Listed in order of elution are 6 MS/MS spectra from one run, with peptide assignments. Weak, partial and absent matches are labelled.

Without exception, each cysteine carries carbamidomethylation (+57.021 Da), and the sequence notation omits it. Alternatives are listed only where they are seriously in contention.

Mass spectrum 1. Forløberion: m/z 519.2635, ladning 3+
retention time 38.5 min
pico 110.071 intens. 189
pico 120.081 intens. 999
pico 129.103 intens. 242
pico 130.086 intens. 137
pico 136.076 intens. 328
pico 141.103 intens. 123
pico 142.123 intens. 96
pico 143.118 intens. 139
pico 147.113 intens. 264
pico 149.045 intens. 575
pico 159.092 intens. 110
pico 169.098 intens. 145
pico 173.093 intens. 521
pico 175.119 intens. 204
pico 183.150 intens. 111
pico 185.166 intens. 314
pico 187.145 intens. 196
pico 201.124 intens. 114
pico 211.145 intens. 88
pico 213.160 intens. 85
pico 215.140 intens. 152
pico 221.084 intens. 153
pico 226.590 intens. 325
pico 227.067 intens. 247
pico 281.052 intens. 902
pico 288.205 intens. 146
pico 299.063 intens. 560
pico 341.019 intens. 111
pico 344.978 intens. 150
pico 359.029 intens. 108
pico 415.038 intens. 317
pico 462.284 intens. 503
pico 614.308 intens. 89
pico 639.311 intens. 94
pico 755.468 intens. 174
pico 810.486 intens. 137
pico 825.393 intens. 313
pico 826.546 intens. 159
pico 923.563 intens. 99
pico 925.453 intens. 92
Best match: ITNGLDFEDKLHPG (0.45); something unlisted (0.55)
Neutral mass: 1554.769 Da
Marked peaks:
pico 110.071 intens. 189 [H immonium]
pico 120.081 intens. 999 [F immonium]
pico 129.103 intens. 242 [unassigned]
pico 130.086 intens. 137 [unassigned]
pico 136.076 intens. 328 [unassigned]
pico 141.103 intens. 123 [unassigned]
pico 142.123 intens. 96 [unassigned]
pico 143.118 intens. 139 [unassigned]
pico 147.113 intens. 264 [unassigned]
pico 149.045 intens. 575 [unassigned]
pico 159.092 intens. 110 [unassigned]
pico 169.098 intens. 145 [unassigned]
pico 173.093 intens. 521 [y2]
pico 175.119 intens. 204 [unassigned]
pico 183.150 intens. 111 [unassigned]
pico 185.166 intens. 314 [unassigned]
pico 187.145 intens. 196 [a2]
pico 201.124 intens. 114 [unassigned]
pico 211.145 intens. 88 [unassigned]
pico 213.160 intens. 85 [unassigned]
pico 215.140 intens. 152 [b2]
pico 221.084 intens. 153 [unassigned]
pico 226.590 intens. 325 [unassigned]
pico 227.067 intens. 247 [unassigned]
pico 281.052 intens. 902 [unassigned]
pico 288.205 intens. 146 [unassigned]
pico 299.063 intens. 560 [unassigned]
pico 341.019 intens. 111 [unassigned]
pico 344.978 intens. 150 [unassigned]
pico 359.029 intens. 108 [unassigned]
pico 415.038 intens. 317 [unassigned]
pico 462.284 intens. 503 [unassigned]
pico 614.308 intens. 89 [b6]
pico 639.311 intens. 94 [unassigned]
pico 755.468 intens. 174 [unassigned]
pico 810.486 intens. 137 [unassigned]
pico 825.393 intens. 313 [unassigned]
pico 826.546 intens. 159 [unassigned]
pico 923.563 intens. 99 [unassigned]
pico 925.453 intens. 92 [y8-NH3]

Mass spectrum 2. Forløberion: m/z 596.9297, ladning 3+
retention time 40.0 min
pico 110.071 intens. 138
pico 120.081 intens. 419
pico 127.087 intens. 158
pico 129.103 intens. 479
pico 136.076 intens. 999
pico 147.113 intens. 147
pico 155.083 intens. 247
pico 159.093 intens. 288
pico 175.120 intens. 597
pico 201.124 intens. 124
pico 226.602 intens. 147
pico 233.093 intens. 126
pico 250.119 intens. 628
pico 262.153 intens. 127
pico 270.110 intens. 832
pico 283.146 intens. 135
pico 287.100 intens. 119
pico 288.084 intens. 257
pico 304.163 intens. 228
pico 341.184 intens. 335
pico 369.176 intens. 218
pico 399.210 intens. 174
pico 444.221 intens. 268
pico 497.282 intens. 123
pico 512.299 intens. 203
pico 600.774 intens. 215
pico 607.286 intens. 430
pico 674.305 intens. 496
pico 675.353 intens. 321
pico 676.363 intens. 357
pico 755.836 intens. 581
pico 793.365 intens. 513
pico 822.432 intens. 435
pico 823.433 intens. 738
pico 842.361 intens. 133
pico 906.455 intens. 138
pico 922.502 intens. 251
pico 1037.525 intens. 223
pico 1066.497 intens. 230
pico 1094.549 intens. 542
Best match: NYYFYEFGRDEER picked at isotope +1 (0.90)
PTMs: none
Chemical formula: C82H106N20O26
Monoisotopic mass: 1786.7587 Da
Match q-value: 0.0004
Neutral mass: 1787.767 Da (M+1 peak)
Stretches of unproven order: N1-Y2, Y5-E11
Marked peaks:
pico 110.071 intens. 138 [unassigned]
pico 120.081 intens. 419 [F immonium]
pico 127.087 intens. 158 [unassigned]
pico 129.103 intens. 479 [unassigned]
pico 136.076 intens. 999 [Y immonium]
pico 147.113 intens. 147 [unassigned]
pico 155.083 intens. 247 [unassigned]
pico 159.093 intens. 288 [unassigned]
pico 175.120 intens. 597 [y1]
pico 201.124 intens. 124 [unassigned]
pico 226.602 intens. 147 [unassigned]
pico 233.093 intens. 126 [unassigned]
pico 250.119 intens. 628 [a2]
pico 262.153 intens. 127 [unassigned]
pico 270.110 intens. 832 [unassigned]
pico 283.146 intens. 135 [unassigned]
pico 287.100 intens. 119 [unassigned]
pico 288.084 intens. 257 [unassigned]
pico 304.163 intens. 228 [y2]
pico 341.184 intens. 335 [unassigned]
pico 369.176 intens. 218 [unassigned]
pico 399.210 intens. 174 [unassigned]
pico 444.221 intens. 268 [unassigned]
pico 497.282 intens. 123 [unassigned]
pico 512.299 intens. 203 [unassigned]
pico 600.774 intens. 215 [y9++]
pico 607.286 intens. 430 [unassigned]
pico 674.305 intens. 496 [y10++]
pico 675.353 intens. 321 [unassigned]
pico 676.363 intens. 357 [unassigned]
pico 755.836 intens. 581 [y11++]
pico 793.365 intens. 513 [unassigned]
pico 822.432 intens. 435 [unassigned]
pico 823.433 intens. 738 [unassigned]
pico 842.361 intens. 133 [unassigned]
pico 906.455 intens. 138 [unassigned]
pico 922.502 intens. 251 [unassigned]
pico 1037.525 intens. 223 [unassigned]
pico 1066.497 intens. 230 [unassigned]
pico 1094.549 intens. 542 [unassigned]

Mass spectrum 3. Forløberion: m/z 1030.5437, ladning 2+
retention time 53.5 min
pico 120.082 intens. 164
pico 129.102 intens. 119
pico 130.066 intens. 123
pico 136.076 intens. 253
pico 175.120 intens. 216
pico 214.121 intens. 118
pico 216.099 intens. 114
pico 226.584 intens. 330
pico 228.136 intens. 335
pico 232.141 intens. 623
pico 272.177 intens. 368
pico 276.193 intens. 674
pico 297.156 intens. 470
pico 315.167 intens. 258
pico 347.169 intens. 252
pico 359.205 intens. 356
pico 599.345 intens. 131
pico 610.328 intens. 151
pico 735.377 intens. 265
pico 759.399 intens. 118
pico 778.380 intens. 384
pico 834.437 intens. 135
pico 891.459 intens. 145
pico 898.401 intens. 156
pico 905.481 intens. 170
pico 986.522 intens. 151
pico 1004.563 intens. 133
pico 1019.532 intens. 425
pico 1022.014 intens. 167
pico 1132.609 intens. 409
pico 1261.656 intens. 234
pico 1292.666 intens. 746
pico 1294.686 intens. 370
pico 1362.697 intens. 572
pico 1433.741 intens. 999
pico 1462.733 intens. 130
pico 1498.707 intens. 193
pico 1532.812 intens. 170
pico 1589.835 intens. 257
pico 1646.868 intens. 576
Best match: LNSVGGVATEINAVNYVSPR (0.99)
PTMs: none
Chemical formula: C89H146N26O30
Monoisotopic mass: 2059.0698 Da
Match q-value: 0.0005
Neutral mass: 2059.073 Da
Stretches of unproven order: L1-N2, N15-V17
Marked peaks:
pico 120.082 intens. 164 [unassigned]
pico 129.102 intens. 119 [unassigned]
pico 130.066 intens. 123 [unassigned]
pico 136.076 intens. 253 [Y immonium]
pico 175.120 intens. 216 [y1]
pico 214.121 intens. 118 [int. VN]
pico 216.099 intens. 114 [unassigned]
pico 226.584 intens. 330 [unassigned]
pico 228.136 intens. 335 [b2]
pico 232.141 intens. 623 [unassigned]
pico 272.177 intens. 368 [y2]
pico 276.193 intens. 674 [unassigned]
pico 297.156 intens. 470 [b3-H2O]
pico 315.167 intens. 258 [b3]
pico 347.169 intens. 252 [unassigned]
pico 359.205 intens. 356 [y3]
pico 599.345 intens. 131 [unassigned]
pico 610.328 intens. 151 [b7-NH3]
pico 735.377 intens. 265 [y6]
pico 759.399 intens. 118 [unassigned]
pico 778.380 intens. 384 [unassigned]
pico 834.437 intens. 135 [y7]
pico 891.459 intens. 145 [unassigned]
pico 898.401 intens. 156 [unassigned]
pico 905.481 intens. 170 [y8]
pico 986.522 intens. 151 [unassigned]
pico 1004.563 intens. 133 [unassigned]
pico 1019.532 intens. 425 [y9]
pico 1022.014 intens. 167 [p-NH3++]
pico 1132.609 intens. 409 [y10]
pico 1261.656 intens. 234 [y11]
pico 1292.666 intens. 746 [unassigned]
pico 1294.686 intens. 370 [unassigned]
pico 1362.697 intens. 572 [y12]
pico 1433.741 intens. 999 [y13]
pico 1462.733 intens. 130 [unassigned]
pico 1498.707 intens. 193 [unassigned]
pico 1532.812 intens. 170 [y14]
pico 1589.835 intens. 257 [y15]
pico 1646.868 intens. 576 [y16]

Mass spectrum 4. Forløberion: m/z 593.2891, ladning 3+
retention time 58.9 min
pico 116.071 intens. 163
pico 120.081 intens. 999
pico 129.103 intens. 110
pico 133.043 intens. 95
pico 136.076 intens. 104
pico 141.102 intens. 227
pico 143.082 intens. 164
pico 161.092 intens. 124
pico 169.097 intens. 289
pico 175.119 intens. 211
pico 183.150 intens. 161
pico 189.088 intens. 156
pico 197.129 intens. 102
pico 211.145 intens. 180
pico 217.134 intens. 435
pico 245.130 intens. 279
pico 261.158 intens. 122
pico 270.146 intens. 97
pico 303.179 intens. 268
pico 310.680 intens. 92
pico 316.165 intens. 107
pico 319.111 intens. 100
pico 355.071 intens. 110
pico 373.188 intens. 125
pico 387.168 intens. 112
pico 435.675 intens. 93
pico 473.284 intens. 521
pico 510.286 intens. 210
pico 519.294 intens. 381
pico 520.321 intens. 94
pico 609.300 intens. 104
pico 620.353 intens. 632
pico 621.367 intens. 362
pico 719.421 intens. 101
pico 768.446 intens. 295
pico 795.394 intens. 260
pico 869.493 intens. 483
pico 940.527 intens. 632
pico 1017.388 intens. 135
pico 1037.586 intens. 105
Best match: STPFQPYSEVFGIQR, carrying a sodium ion in place of a proton (+21.982 Da) at an undetermined site (0.45); STPFQPYSEVFGLQR and a sodium ion in place of a proton (+21.982 Da), position not fixed by the fragments (0.45)
Neutral mass: 1776.845 Da
Marked peaks for the first candidate:
pico 116.071 intens. 163 [unassigned]
pico 120.081 intens. 999 [F immonium]
pico 129.103 intens. 110 [unassigned]
pico 133.043 intens. 95 [unassigned]
pico 136.076 intens. 104 [Y immonium]
pico 141.102 intens. 227 [unassigned]
pico 143.082 intens. 164 [unassigned]
pico 161.092 intens. 124 [a2]
pico 169.097 intens. 289 [unassigned]
pico 175.119 intens. 211 [y1]
pico 183.150 intens. 161 [unassigned]
pico 189.088 intens. 156 [b2]
pico 197.129 intens. 102 [unassigned]
pico 211.145 intens. 180 [unassigned]
pico 217.134 intens. 435 [unassigned]
pico 245.130 intens. 279 [unassigned]
pico 261.158 intens. 122 [unassigned]
pico 270.146 intens. 97 [unassigned]
pico 303.179 intens. 268 [y2]
pico 310.680 intens. 92 [y5++]
pico 316.165 intens. 107 [unassigned]
pico 319.111 intens. 100 [unassigned]
pico 355.071 intens. 110 [unassigned]
pico 373.188 intens. 125 [int. PFQ]
pico 387.168 intens. 112 [unassigned]
pico 435.675 intens. 93 [unassigned]
pico 473.284 intens. 521 [y4]
pico 510.286 intens. 210 [unassigned]
pico 519.294 intens. 381 [unassigned]
pico 520.321 intens. 94 [unassigned]
pico 609.300 intens. 104 [y10++]
pico 620.353 intens. 632 [y5]
pico 621.367 intens. 362 [unassigned]
pico 719.421 intens. 101 [y6]
pico 768.446 intens. 295 [unassigned]
pico 795.394 intens. 260 [y13++]
pico 869.493 intens. 483 [unassigned]
pico 940.527 intens. 632 [unassigned]
pico 1017.388 intens. 135 [unassigned]
pico 1037.586 intens. 105 [unassigned]

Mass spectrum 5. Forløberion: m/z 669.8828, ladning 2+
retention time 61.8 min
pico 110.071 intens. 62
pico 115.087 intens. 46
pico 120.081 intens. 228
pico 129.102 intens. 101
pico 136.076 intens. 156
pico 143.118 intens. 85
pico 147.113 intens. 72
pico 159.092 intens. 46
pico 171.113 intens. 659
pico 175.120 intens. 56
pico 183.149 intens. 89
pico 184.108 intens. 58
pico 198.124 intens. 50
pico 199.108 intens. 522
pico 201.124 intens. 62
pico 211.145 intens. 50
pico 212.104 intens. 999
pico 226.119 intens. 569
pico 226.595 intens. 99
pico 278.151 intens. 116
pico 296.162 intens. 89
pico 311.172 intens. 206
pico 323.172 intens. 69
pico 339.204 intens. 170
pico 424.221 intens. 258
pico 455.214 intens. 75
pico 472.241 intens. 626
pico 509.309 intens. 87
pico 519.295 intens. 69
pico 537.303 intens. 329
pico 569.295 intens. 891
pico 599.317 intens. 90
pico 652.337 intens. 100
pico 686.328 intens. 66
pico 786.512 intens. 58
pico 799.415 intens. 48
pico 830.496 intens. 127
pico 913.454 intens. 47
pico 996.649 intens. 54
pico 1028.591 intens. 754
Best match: PNVPTPFQLLGR (0.60); something unlisted (0.40)
Neutral mass: 1337.751 Da
Marked peaks:
pico 110.071 intens. 62 [unassigned]
pico 115.087 intens. 46 [unassigned]
pico 120.081 intens. 228 [F immonium]
pico 129.102 intens. 101 [unassigned]
pico 136.076 intens. 156 [unassigned]
pico 143.118 intens. 85 [unassigned]
pico 147.113 intens. 72 [unassigned]
pico 159.092 intens. 46 [unassigned]
pico 171.113 intens. 659 [unassigned]
pico 175.120 intens. 56 [y1]
pico 183.149 intens. 89 [unassigned]
pico 184.108 intens. 58 [a2]
pico 198.124 intens. 50 [unassigned]
pico 199.108 intens. 522 [unassigned]
pico 201.124 intens. 62 [unassigned]
pico 211.145 intens. 50 [unassigned]
pico 212.104 intens. 999 [b2]
pico 226.119 intens. 569 [unassigned]
pico 226.595 intens. 99 [unassigned]
pico 278.151 intens. 116 [int. PTP-H2O]
pico 296.162 intens. 89 [int. PTP]
pico 311.172 intens. 206 [b3]
pico 323.172 intens. 69 [unassigned]
pico 339.204 intens. 170 [unassigned]
pico 424.221 intens. 258 [unassigned]
pico 455.214 intens. 75 [unassigned]
pico 472.241 intens. 626 [unassigned]
pico 509.309 intens. 87 [unassigned]
pico 519.295 intens. 69 [unassigned]
pico 537.303 intens. 329 [unassigned]
pico 569.295 intens. 891 [unassigned]
pico 599.317 intens. 90 [unassigned]
pico 652.337 intens. 100 [unassigned]
pico 686.328 intens. 66 [unassigned]
pico 786.512 intens. 58 [unassigned]
pico 799.415 intens. 48 [unassigned]
pico 830.496 intens. 127 [y7]
pico 913.454 intens. 47 [unassigned]
pico 996.649 intens. 54 [unassigned]
pico 1028.591 intens. 754 [y9]

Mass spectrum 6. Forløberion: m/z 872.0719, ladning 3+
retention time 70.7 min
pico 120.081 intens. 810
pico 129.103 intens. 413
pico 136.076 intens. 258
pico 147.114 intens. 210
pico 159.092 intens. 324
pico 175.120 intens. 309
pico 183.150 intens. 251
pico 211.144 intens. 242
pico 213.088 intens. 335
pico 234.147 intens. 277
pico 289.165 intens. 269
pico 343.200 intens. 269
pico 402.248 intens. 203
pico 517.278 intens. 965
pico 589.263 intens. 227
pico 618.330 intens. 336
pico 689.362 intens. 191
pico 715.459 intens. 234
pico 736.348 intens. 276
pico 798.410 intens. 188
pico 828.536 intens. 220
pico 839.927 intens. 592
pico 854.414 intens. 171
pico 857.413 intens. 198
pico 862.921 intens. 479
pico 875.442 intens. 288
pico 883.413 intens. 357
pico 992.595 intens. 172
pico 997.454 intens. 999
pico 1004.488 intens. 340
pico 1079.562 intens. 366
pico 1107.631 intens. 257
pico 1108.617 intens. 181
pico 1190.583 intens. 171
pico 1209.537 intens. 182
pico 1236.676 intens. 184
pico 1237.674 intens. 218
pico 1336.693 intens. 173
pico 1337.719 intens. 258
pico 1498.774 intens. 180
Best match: RW[Dioxidation]VDFFNPDSQSVEWATPWSK (0.80); something unlisted (0.20)
Neutral mass: 2613.194 Da
Marked peaks:
pico 120.081 intens. 810 [F immonium]
pico 129.103 intens. 413 [y1-H2O]
pico 136.076 intens. 258 [unassigned]
pico 147.114 intens. 210 [y1]
pico 159.092 intens. 324 [W immonium]
pico 175.120 intens. 309 [unassigned]
pico 183.150 intens. 251 [unassigned]
pico 211.144 intens. 242 [unassigned]
pico 213.088 intens. 335 [int. PD]
pico 234.147 intens. 277 [y2]
pico 289.165 intens. 269 [unassigned]
pico 343.200 intens. 269 [unassigned]
pico 402.248 intens. 203 [unassigned]
pico 517.278 intens. 965 [y4]
pico 589.263 intens. 227 [unassigned]
pico 618.330 intens. 336 [y5]
pico 689.362 intens. 191 [y6]
pico 715.459 intens. 234 [unassigned]
pico 736.348 intens. 276 [b5]
pico 798.410 intens. 188 [unassigned]
pico 828.536 intens. 220 [unassigned]
pico 839.927 intens. 592 [unassigned]
pico 854.414 intens. 171 [unassigned]
pico 857.413 intens. 198 [unassigned]
pico 862.921 intens. 479 [unassigned]
pico 875.442 intens. 288 [y7]
pico 883.413 intens. 357 [b6]
pico 992.595 intens. 172 [unassigned]
pico 997.454 intens. 999 [b7]
pico 1004.488 intens. 340 [y8]
pico 1079.562 intens. 366 [unassigned]
pico 1107.631 intens. 257 [unassigned]
pico 1108.617 intens. 181 [unassigned]
pico 1190.583 intens. 171 [y10]
pico 1209.537 intens. 182 [b9]
pico 1236.676 intens. 184 [unassigned]
pico 1237.674 intens. 218 [unassigned]
pico 1336.693 intens. 173 [unassigned]
pico 1337.719 intens. 258 [unassigned]
pico 1498.774 intens. 180 [unassigned]

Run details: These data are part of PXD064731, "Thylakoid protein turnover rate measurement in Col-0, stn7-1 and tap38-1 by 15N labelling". Source organism: Arabidopsis thaliana. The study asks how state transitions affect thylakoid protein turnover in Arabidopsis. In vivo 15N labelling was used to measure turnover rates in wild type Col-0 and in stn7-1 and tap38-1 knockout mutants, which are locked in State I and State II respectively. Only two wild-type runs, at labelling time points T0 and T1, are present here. Conditions of this sample: strain: Col-0; genotype: wild type; treatment: 15N metabolic labelling. Digest: trypsin. The fragmentation method was HCD, and the measurements were made on Orbitrap Exploris 240.